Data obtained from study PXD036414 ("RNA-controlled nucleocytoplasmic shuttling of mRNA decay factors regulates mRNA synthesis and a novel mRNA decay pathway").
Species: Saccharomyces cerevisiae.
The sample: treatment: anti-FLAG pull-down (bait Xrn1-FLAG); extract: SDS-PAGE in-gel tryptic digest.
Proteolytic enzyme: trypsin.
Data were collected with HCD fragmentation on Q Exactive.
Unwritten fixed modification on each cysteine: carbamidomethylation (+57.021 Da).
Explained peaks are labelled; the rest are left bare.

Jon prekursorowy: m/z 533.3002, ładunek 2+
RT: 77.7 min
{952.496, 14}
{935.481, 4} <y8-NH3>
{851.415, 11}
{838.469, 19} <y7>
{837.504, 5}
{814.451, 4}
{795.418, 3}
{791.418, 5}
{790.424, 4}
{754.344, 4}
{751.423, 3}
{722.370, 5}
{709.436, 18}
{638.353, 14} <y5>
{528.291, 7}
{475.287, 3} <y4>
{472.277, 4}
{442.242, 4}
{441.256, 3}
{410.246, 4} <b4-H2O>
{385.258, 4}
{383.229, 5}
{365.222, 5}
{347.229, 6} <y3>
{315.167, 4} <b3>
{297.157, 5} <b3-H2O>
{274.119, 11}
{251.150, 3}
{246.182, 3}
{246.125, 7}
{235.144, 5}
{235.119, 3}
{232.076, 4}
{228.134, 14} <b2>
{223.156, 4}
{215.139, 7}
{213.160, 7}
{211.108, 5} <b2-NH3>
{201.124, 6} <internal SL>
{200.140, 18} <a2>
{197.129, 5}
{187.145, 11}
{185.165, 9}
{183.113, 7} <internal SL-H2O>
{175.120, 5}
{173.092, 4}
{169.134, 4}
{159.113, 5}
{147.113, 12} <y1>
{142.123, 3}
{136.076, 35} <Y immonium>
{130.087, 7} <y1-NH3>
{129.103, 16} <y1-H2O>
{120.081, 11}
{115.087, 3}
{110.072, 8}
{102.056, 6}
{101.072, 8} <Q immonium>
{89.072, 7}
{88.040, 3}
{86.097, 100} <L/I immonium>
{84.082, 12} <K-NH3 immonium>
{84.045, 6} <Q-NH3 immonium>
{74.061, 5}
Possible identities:
* INSLYQSLK: 99%
PTMs: none | Molecular formula: C48H80N12O15 | Theoretical neutral mass: 1064.5866 Da | Precursor error: -0.7 ppm | Explained intensity: 55% | Organism: Saccharomyces cerevisiae